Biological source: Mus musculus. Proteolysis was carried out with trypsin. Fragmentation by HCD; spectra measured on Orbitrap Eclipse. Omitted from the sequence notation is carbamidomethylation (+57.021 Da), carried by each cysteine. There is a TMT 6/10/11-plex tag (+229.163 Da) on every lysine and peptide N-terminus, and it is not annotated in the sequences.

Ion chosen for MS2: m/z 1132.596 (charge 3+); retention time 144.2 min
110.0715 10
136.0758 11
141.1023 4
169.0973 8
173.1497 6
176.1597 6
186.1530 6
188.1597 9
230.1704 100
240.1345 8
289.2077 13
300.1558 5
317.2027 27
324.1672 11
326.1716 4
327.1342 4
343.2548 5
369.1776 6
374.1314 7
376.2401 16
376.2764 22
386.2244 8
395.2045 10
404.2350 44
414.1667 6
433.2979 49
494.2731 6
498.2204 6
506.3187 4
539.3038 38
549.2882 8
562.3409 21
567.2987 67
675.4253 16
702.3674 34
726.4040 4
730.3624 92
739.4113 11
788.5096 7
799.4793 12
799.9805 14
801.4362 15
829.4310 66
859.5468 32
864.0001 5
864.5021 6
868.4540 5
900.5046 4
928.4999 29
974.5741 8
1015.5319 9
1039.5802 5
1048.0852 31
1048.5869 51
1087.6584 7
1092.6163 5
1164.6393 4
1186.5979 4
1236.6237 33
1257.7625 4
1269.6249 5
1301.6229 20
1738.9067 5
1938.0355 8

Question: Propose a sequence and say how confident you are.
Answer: SSYYVVSGNDPAAEEPSRAVLDALLEGK (0.99)

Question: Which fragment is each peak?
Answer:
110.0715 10 unknown
136.0758 11 immonium Y
141.1023 4 PA-CO internal
169.0973 8 PA internal
173.1497 6 unknown
176.1597 6 unknown
186.1530 6 unknown
188.1597 9 unknown
230.1704 100 tag ion
240.1345 8 PAA internal
289.2077 13 a1
300.1558 5 LDA internal
317.2027 27 b1
324.1672 11 unknown
326.1716 4 unknown
327.1342 4 YY internal
343.2548 5 unknown
369.1776 6 PAAE internal
374.1314 7 SGND internal
376.2401 16 a2
376.2764 22 y1
386.2244 8 b2-H2O
395.2045 10 unknown
404.2350 44 b2
414.1667 6 SYY internal
433.2979 49 y2
494.2731 6 unknown
498.2204 6 PAAEE internal
506.3187 4 unknown
539.3038 38 a3
549.2882 8 b3-H2O
562.3409 21 y3
567.2987 67 b3
675.4253 16 y4
702.3674 34 a4
726.4040 4 unknown
730.3624 92 b4
739.4113 11 unknown
788.5096 7 y5
799.4793 12 y13++
799.9805 14 y13++ isotope
801.4362 15 a5
829.4310 66 b5
859.5468 32 y6
864.0001 5 y14++
864.5021 6 y14++ isotope
868.4540 5 unknown
900.5046 4 a6
928.4999 29 b6
974.5741 8 y7
1015.5319 9 b7
1039.5802 5 y18-NH3++
1048.0852 31 y18++
1048.5869 51 y18++ isotope
1087.6584 7 y8
1092.6163 5 unknown
1164.6393 4 unknown
1186.5979 4 b9
1236.6237 33 unknown
1257.7625 4 y10
1269.6249 5 unknown
1301.6229 20 b10
1738.9067 5 unknown
1938.0355 8 unknown

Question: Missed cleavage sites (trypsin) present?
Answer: 1 found, after R18.

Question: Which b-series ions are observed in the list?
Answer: b1, b2, b3, b4, b5, b6, b7, b9 and b10.